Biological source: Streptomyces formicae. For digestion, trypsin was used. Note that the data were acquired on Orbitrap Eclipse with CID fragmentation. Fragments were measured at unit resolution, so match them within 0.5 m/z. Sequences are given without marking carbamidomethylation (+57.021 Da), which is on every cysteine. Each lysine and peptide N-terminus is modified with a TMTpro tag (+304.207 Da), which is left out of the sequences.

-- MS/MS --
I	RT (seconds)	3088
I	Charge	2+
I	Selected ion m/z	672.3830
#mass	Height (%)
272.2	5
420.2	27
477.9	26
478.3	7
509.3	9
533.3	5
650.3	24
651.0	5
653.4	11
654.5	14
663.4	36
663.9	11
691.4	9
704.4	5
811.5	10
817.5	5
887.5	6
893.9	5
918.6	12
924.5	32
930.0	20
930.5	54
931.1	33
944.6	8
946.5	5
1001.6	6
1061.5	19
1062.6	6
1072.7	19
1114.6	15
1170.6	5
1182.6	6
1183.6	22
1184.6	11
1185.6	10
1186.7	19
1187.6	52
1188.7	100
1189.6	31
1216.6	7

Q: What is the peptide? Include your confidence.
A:
  DIGTPVGGPAR	98%

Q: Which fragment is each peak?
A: 420.2 [b1+], 533.3 [b2+], 653.4 [y7+], 663.4 [precursor-H2O++], 691.4 [b4+], 811.5 [y9+], 887.5 [b6+], 924.5 [y10+], 944.6 [b7+], 1001.6 [b8+]

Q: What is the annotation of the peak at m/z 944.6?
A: The m/z 944.6 peak is b7+, meaning the first 7 residues (DIGTPVG), charge 1+.